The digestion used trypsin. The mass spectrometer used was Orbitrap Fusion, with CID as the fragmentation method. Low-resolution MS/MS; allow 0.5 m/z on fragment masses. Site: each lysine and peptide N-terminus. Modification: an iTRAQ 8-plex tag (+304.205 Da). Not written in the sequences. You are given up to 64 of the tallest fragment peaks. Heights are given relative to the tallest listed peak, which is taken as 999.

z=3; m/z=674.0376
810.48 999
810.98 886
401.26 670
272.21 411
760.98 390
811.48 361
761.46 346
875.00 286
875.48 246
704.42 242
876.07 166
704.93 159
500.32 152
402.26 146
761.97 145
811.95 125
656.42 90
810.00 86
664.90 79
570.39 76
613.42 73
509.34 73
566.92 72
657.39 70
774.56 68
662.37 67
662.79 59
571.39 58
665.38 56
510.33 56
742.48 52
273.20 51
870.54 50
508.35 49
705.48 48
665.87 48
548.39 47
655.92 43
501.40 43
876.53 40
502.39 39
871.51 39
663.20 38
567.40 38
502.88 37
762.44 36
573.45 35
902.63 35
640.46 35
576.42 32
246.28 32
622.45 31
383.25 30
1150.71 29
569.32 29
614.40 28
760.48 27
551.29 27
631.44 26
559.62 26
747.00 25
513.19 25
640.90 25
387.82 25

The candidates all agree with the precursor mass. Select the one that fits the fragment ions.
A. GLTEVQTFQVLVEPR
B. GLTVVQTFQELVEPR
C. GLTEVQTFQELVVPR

The peptide is GLTVVQTFQELVEPR (B). Tally of matched b and y ions: 6 for A, 12 for B and 3 for C.

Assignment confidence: firm, 99%
Interpreted peaks: b12 2+ = 810.48 | y3 = 401.26 | y2 = 272.21 | b11 2+ = 760.98 | b13 2+ = 875.00 | b10 2+ = 704.42 | y4 = 500.32 | y3 isotope = 402.26 | y5 = 613.42 | y8 2+ = 509.34 | b8-H2O 2+ = 566.92 | b5 = 774.56 | y6 = 742.48 | y7 = 870.54 | a3 = 548.39 | y4 isotope = 501.40 | b6 = 902.63 | b3 = 576.42 | y3-H2O = 383.25 | b8 = 1150.71 | y5 isotope = 614.40